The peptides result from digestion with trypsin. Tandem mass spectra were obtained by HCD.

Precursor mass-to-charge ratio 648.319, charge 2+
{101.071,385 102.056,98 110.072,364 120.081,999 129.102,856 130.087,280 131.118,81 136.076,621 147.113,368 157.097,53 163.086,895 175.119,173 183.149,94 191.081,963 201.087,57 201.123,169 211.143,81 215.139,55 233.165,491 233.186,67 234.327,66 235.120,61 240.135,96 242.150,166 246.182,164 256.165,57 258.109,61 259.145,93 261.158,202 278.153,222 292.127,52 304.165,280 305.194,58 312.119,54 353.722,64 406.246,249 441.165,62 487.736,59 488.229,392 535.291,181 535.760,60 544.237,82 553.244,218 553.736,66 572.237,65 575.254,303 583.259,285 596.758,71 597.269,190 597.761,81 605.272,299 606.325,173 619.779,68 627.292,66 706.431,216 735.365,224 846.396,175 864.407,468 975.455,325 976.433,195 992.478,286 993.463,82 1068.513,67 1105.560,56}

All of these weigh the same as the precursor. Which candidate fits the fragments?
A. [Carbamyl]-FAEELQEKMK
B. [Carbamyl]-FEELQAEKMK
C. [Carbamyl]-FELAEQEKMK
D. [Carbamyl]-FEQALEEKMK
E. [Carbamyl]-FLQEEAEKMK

Answer: E
Tally of matched b and y ions: 6 for A, 7 for B, 6 for C, 6 for D and 11 for E.

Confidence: firm
Peak annotations: y1 (147.113); y2 (278.153); y3 (406.246); y4 (535.291); y5 (606.325); y6 (735.365); y7 (864.407); y8 (992.478); y9 (1105.560); b1 (191.081); b2 (304.165); y1-H2O (129.102); y1-NH3 (130.087); y7-H2O (846.396); y8-NH3 (975.455); y8-H2O++ (487.736); y8-NH3++ (488.229); b4-NH3 (544.237); a1 (163.086); internal EA (201.087); internal LQ (242.150); internal QE (258.109); imm Q (101.071); imm E (102.056); imm F (120.081)